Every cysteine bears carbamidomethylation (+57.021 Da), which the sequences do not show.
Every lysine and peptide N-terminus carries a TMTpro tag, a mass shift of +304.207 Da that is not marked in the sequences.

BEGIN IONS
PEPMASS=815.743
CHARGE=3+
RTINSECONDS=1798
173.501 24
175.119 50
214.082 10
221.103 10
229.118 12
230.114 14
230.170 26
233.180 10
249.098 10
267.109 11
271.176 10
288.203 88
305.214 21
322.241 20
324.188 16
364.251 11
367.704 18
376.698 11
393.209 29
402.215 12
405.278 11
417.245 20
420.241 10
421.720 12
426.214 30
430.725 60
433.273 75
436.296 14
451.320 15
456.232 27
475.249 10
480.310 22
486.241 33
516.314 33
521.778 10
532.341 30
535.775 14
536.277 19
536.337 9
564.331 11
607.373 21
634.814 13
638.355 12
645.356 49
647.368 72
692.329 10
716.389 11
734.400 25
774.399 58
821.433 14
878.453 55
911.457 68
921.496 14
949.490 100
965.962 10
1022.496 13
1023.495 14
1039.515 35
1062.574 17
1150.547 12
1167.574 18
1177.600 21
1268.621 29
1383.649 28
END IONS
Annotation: 175.119 is y1 +R, 288.203 is y2 +L, 417.245 is y3 +E, 516.314 is y4 +V, 645.356 is y5 +E, 774.399 is y6 +E, 911.457 is y7 +H, 456.232 is y7²⁺, 1039.515 is y8 +Q, 1167.574 is y9 +Q, 1268.621 is y10 +T, 634.814 is y10²⁺, 1383.649 is y11 +D, 692.329 is y11²⁺, 433.273 is b1 +Q, 532.341 is b2 +V, 647.368 is b3 +D, 734.400 is b4 +S, 821.433 is b5 +S, 878.453 is b6 +G, 949.490 is b7 +A, 1062.574 is b8 +I, 1177.600 is b9 +D, 271.176 is y2-NH3, 1022.496 is y8-NH3, 1150.547 is y9-NH3, 716.389 is b4-H2O, 405.278 is a1, 921.496 is a7, 229.118 is internal ID, 230.114 is internal TQ, 249.098 is internal HE-H2O, 267.109 is internal HE, 305.214 is tag ion, 1023.495 is y8-NH3 13C
Likeliest peptide: QVDSSGAIDTQQHEEVELR [99%]
Mods: only the fixed ones
Calculated mass: 2444.2104 Da
Matched intensity: 68%
Bonds covered: 18 of 18
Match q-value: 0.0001
From protein: Ankyrin 1 (Ank1, A0ABK0LZJ1)
Protein positions: 1861-1879
Species: Rattus norvegicus
Order not shown by the fragments: none

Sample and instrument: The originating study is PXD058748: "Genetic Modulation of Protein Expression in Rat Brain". In terms of species, the sample is from Rattus norvegicus. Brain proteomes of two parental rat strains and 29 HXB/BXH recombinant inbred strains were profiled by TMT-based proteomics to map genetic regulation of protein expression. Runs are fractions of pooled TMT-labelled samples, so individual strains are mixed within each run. The sample: material: whole brain. Protease used: trypsin. Fragmentation by HCD; spectra measured on Orbitrap Fusion.